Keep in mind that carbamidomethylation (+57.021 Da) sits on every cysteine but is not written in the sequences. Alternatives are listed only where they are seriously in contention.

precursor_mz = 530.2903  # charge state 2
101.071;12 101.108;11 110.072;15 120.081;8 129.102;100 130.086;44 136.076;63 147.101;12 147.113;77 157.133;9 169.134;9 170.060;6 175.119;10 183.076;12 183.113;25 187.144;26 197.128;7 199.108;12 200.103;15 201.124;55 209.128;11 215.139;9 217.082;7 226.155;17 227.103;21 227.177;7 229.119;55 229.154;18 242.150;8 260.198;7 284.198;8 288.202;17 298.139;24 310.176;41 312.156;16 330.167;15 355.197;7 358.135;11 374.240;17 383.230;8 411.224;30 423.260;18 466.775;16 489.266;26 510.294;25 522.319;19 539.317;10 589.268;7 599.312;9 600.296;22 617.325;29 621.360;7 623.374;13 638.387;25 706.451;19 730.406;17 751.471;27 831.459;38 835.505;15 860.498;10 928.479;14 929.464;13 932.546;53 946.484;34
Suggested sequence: IDTLQDNLK
ID confidence: almost certain
Next best: none in contention
Modifications: none; Molecular formula: C45H78N12O17; Mass error: +5.0 ppm; Intensity explained: 46%; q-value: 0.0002; Measured neutral mass: 1058.566 Da; Order not shown by the fragments: none
What each peak is:
  101.071 Q immonium
  101.108 K immonium
  129.102 y1-H2O
  130.086 y1-NH3
  147.113 y1
  201.124 a2
  229.119 b2
  260.198 y2
  312.156 b3-H2O
  330.167 b3
  358.135 QDN internal
  374.240 y3
  489.266 y4
  599.312 y5-H2O
  600.296 y5-NH3
  617.325 y5
  730.406 y6
  831.459 y7
  928.479 y8-H2O
  929.464 y8-NH3
  946.484 y8
Likely interfering peptide: KPEALVLYK (2+), giving b2 226.155, y2 310.176, b3 355.197, y3 423.260, b5 539.317, b6 638.387, y6 706.451, b7 751.471, y8 932.546

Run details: The specimen is from Chlamydomonas reinhardtii. Experimental condition: strain: 21gr (CC-1690, mt+); genotype: wild type; material: cilia. The proteins were cleaved with trypsin. Instrument and fragmentation method: Q Exactive HF, HCD.